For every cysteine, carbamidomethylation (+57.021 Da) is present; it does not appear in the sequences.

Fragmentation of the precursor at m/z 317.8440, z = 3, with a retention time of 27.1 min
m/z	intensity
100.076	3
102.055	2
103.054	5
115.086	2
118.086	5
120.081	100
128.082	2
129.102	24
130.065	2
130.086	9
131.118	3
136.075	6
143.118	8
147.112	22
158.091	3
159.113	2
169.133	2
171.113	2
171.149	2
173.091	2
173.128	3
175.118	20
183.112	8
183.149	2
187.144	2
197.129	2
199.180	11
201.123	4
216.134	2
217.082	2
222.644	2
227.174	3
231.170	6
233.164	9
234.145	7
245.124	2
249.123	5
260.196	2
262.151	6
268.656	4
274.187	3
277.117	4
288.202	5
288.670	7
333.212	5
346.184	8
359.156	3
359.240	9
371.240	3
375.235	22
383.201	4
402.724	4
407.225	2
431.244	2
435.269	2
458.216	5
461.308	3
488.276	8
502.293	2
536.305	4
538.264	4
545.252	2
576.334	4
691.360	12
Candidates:
#1 FLN[Deamidated]DKVSK | near certain
PTMs: deamidation on N3
Calculated mass: 950.5073 Da
Intensity explained: 50%
Bond coverage: 7 of 7
Neutral mass: 950.510 Da
Order taken from the database: none
Peak assignments:
100.076	3	?
102.055	2	?
103.054	5	?
115.086	2	?
118.086	5	?
120.081	100	imm. F
128.082	2	?
129.102	24	y1-18
130.065	2	?
130.086	9	y1-17
131.118	3	?
136.075	6	?
143.118	8	?
147.112	22	y1
158.091	3	?
159.113	2	?
169.133	2	?
171.113	2	?
171.149	2	?
173.091	2	?
173.128	3	?
175.118	20	?
183.112	8	?
183.149	2	?
187.144	2	?
197.129	2	?
199.180	11	?
201.123	4	?
216.134	2	y2-18
217.082	2	?
222.644	2	y4-17^2+
227.174	3	?
231.170	6	?
233.164	9	a2
234.145	7	y2
245.124	2	?
249.123	5	?
260.196	2	?
262.151	6	?
268.656	4	?
274.187	3	?
277.117	4	?
288.202	5	?
288.670	7	y5^2+
333.212	5	y3
346.184	8	y6^2+
359.156	3	b3-17
359.240	9	?
371.240	3	?
375.235	22	?
383.201	4	?
402.724	4	y7^2+
407.225	2	?
431.244	2	?
435.269	2	?
458.216	5	?
461.308	3	y4
488.276	8	?
502.293	2	?
536.305	4	?
538.264	4	?
545.252	2	?
576.334	4	y5
691.360	12	y6

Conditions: The material is from Marchantia polymorpha. The study compares Marchantia polymorpha knock-down mutants of the FERONIA homolog (Mpfer-1) and the MARIS homolog (Mpmri-1) with wild-type Tak-1 and Tak-2 by transcriptomics and proteomics. It asks how these cell wall integrity components regulate defense and abscisic acid responses. The sample: run type: fraction series; material: thallus with rhizoids; pooled conditions: Tak-1, Tak-2, Mpfer-1, Mpmri-1; extract: strong cation exchange fractionation; fraction: SCX fraction 7. Protein cleavage by trypsin. Spectra from Q Exactive Plus, fragmentation method HCD.